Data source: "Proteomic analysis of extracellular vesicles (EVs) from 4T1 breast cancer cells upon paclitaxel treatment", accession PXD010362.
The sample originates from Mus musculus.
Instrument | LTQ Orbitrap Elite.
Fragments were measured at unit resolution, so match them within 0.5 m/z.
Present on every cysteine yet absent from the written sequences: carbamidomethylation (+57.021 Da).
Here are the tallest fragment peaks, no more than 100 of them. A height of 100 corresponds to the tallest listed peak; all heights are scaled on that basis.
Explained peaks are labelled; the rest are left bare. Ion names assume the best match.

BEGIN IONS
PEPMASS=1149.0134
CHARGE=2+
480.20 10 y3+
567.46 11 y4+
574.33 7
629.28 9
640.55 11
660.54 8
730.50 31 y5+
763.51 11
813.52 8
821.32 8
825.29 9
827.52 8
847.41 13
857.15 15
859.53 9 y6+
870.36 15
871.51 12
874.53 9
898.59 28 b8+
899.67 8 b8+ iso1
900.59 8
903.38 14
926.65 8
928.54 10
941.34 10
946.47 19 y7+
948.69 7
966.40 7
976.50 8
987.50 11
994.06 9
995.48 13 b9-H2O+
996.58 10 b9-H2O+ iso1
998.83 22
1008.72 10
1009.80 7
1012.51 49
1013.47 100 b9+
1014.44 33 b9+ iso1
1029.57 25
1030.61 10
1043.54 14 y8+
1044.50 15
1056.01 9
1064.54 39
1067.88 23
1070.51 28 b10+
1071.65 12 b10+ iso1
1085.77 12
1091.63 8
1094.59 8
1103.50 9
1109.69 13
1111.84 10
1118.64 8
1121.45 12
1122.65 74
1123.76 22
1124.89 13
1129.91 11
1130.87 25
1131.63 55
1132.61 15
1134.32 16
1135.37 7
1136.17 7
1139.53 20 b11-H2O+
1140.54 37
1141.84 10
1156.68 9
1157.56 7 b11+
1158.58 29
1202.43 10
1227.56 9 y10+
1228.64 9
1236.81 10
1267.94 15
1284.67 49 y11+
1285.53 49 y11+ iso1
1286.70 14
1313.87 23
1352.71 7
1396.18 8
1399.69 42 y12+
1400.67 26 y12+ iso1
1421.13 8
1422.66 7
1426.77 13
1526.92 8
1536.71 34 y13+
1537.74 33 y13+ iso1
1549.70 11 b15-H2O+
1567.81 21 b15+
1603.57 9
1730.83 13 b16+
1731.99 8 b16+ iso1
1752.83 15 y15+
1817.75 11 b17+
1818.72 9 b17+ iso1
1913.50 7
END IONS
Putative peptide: AVLTCSEHDGSPPSEYSWFK (prob. 0.99)
PTMs: only the fixed ones
Elemental formula: C102H145N25O34S
Calculated mass: 2296.0106 Da
Cleavages seen: 12 of 19
Protein: Junctional adhesion molecule A (F11r, O88792)
Residues: 148-167
Order not shown by the fragments: A1-C5, S6-E7, W18-K20